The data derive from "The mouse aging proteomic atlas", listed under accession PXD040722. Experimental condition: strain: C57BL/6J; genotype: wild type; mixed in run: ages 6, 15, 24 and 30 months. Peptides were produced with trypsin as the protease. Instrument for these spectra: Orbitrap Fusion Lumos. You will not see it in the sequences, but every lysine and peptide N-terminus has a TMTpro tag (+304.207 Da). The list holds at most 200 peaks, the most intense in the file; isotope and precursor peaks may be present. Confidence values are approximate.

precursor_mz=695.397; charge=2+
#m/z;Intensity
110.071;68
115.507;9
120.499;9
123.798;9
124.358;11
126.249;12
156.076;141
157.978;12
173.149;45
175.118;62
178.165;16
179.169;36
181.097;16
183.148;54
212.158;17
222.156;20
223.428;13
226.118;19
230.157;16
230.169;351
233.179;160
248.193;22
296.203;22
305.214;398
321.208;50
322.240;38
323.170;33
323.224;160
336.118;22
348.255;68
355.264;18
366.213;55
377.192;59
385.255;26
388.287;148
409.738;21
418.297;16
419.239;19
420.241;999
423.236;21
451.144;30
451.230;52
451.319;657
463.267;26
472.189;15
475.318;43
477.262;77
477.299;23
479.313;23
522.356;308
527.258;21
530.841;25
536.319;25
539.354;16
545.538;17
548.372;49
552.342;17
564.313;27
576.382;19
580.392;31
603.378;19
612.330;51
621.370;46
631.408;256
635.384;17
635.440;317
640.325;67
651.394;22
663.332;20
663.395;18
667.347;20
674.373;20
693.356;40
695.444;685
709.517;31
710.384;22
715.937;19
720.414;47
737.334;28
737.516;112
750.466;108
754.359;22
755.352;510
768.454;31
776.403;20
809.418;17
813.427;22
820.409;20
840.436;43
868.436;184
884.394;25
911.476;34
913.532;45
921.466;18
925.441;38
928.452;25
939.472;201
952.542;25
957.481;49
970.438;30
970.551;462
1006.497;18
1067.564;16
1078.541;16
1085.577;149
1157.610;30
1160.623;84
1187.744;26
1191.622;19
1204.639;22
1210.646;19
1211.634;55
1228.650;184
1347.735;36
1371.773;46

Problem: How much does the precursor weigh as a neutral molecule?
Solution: That works out to 1388.779 Da: (m/z − 1.00728) × 2.

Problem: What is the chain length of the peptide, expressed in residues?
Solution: Peptide length = 7 residues.

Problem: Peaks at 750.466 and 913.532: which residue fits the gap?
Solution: Observed difference: 163.066. Matching residue: tyrosine (Y). Residue mass: 163.063.

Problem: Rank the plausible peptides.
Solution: N(deam)GYDLAK (almost certain)

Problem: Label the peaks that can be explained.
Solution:
420.24,b1
451.32,y1
755.35,b4
970.55,y6
305.21,cleaved tag
635.44,y3
522.36,y2
939.47,b6
868.44,b5
750.47,y4
477.26,b2
640.33,b3
612.33,a3
913.53,y5
840.44,a5
911.48,a6
737.33,b4-H2O
952.54,y6-H2O
336.12,int. GYD
921.47,b6-H2O